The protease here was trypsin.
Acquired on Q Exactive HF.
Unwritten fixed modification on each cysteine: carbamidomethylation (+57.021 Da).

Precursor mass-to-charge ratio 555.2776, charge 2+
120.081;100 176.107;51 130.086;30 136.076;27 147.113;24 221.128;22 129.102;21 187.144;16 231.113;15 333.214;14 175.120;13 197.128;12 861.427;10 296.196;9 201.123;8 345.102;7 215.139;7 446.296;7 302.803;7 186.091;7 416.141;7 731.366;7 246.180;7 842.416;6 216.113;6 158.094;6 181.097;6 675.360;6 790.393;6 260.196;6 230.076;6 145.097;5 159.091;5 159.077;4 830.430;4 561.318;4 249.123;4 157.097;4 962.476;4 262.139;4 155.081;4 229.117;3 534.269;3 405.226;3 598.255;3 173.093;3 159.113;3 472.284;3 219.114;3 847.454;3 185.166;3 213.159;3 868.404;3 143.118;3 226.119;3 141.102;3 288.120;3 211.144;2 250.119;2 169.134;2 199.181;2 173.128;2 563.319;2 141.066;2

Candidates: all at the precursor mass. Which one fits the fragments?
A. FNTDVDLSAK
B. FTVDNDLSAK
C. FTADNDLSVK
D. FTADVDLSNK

The answer is C.

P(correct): 99%
Explained peaks:
y1	147.113
y2	246.180
y3	333.214
y4	446.296
y5	561.318
y6	675.360
y7	790.393
y8	861.427
y9	962.476
b2	249.123
y1-18	129.102
y1-17	130.086
b2-18	231.113
a2	221.128
int. TA-28	145.097
int. TA-18	155.081
int. TA	173.093
int. LS-28	173.128
int. LS	201.123
int. DL	229.117
int. DN	230.076
int. TAD	288.120
int. DND	345.102
int. ADND	416.141
imm. F	120.081